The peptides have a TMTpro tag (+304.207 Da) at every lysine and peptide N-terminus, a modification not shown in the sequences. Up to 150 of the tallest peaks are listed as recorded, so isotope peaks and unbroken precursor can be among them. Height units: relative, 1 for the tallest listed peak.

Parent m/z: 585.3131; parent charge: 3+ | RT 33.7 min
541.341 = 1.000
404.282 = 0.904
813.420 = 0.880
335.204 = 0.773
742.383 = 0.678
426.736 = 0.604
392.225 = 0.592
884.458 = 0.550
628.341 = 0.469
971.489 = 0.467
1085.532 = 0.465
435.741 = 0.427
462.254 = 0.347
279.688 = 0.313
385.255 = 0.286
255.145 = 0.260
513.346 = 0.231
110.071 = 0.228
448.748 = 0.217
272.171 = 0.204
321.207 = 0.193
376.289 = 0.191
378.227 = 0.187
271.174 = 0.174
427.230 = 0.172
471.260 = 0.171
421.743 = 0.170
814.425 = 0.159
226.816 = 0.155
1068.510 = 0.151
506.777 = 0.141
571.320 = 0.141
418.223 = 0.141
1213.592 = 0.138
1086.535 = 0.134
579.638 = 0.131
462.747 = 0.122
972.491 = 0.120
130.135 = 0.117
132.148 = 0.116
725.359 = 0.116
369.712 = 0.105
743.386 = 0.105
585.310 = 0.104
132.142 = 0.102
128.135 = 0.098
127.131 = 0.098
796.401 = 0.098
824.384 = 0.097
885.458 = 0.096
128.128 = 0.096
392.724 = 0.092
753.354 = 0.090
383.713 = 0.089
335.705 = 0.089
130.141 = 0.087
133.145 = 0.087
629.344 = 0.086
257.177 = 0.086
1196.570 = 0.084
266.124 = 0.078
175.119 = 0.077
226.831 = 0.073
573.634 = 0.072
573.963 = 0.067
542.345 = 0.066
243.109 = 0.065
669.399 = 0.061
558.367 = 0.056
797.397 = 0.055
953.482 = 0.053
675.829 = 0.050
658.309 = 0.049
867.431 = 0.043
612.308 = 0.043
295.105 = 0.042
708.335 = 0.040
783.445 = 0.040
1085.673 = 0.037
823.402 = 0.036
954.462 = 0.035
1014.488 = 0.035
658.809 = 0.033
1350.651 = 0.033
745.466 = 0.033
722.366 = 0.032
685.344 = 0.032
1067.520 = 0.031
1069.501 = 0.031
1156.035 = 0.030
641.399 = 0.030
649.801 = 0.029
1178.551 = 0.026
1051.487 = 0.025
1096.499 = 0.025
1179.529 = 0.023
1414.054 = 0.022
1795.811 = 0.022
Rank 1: VHQNSAANGGELPR
Confidence in the match: secure
PTMs: only the fixed ones
Elemental formula: C67[13C]7H121N23[15N]2O24
Monoisotopic mass: 1752.9192 Da
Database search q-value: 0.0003
Protein: Malate dehydrogenase (mdh, Q6MM15)
Taxon: Bdellovibrio bacteriovorus
Measured neutral mass: 1752.917 Da
Annotated peaks: 110.07 = imm. H, 127.13 = reporter ion, 128.13 = reporter ion, 128.14 = reporter ion, 130.14 = reporter ion, 130.14 = reporter ion, 132.14 = reporter ion, 132.15 = reporter ion, 133.15 = reporter ion, 175.12 = y1, 243.11 = int QN, 255.15 = y2-NH3, 266.12 = int HQ, 271.17 = b2++, 272.17 = y2, 335.20 = b3++, 335.71 = b3++ isotope, 376.29 = a1, 383.71 = b4-NH3++, 385.26 = y3, 392.23 = b4++, 392.72 = b4++ isotope, 404.28 = b1, 426.74 = b5-H2O++, 427.23 = b5-NH3++, 435.74 = b5++, 462.25 = b6-H2O++, 462.75 = b6-NH3++, 471.26 = b6++, 506.78 = b7++, 513.35 = a2, 541.34 = b2, 542.35 = b2 isotope, 571.32 = y5, 579.64 = precursor-NH3+++, 585.31 = precursor+++, 612.31 = b10-NH3++, 628.34 = y6, 629.34 = y6 isotope, 641.40 = a3, 669.40 = b3, 675.83 = y13++, 685.34 = b11++, 725.36 = y7-NH3, 742.38 = y7, 743.39 = y7 isotope, 783.45 = b4, 796.40 = y8-NH3, 797.40 = y8-NH3 isotope, 813.42 = y8, 814.43 = y8 isotope, 867.43 = y9-NH3, 884.46 = y9, 885.46 = y9 isotope, 953.48 = y10-H2O, 954.46 = y10-NH3, 971.49 = y10, 972.49 = y10 isotope, 1067.52 = y11-H2O, 1068.51 = y11-NH3, 1085.53 = y11, 1086.54 = y11 isotope, 1196.57 = y12-NH3, 1213.59 = y12, 1350.65 = y13

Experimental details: Organism(s): Bdellovibrio bacteriovorus HD100. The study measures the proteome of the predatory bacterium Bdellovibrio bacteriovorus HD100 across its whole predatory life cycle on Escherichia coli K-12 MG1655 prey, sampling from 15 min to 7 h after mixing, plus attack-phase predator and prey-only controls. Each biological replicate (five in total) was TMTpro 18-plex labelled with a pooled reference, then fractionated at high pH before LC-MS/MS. Experimental condition: strain: HD100 and K-12 MG1655; material: cell pellet; genotype: wild type; medium: Ca/HEPES buffer. The peptides come from proteins digested with trypsin. Data were collected on Orbitrap Fusion Lumos.